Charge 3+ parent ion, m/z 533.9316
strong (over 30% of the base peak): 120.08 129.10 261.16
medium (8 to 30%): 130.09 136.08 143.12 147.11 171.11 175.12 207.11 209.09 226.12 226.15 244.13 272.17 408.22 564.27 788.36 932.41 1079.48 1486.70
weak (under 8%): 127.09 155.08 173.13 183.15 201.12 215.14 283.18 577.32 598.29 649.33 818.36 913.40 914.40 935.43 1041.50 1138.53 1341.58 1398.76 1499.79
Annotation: 147.11 y1 | 261.16 y2 | 408.22 y3 | 913.40 y7 | 1041.50 y8 | 598.29 y10 2+ | 1486.70 y13 | 171.11 b2 | 129.10 y1-H2O | 130.09 y1-NH3 | 244.13 y2-NH3 | 143.12 a2 | 127.09 int(GP-CO) | 155.08 int(GP) | 226.15 int(PK) | 283.18 int(GPK) | 120.08 F immonium
Interpretation: IGSFGPKEDNFFNK
Reliability: very strong
Elemental formula: C74H106N18O22 | Share of listed intensity explained: 64% | Bonds covered: 8 of 13 | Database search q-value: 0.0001 | Measured neutral mass: 1598.773 Da | Order taken from the database: S3-F4, G5-P6, E8-F11

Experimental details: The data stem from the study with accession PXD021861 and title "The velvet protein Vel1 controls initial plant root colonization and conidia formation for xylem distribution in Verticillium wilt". The sample was obtained from Verticillium dahliae JR2. The study characterises the four velvet proteins of the plant-pathogenic fungus Verticillium dahliae (Vel1, Vel2, Vel3, Vos1) in development, secondary metabolism and tomato infection. For the proteomics part, GFP-tagged velvet proteins were affinity-purified from vegetative mycelium with GFP-Trap beads and compared with free GFP and wild-type controls to find interaction partners. The sample: strain: JR2; material: mycelium; medium: potato dextrose medium; time: 72 h growth; extract: GFP-Trap affinity pull-down. The proteins underwent trypsin digestion. MS/MS acquired on Q Exactive HF. Note that fragments of known charge are reported as if singly charged.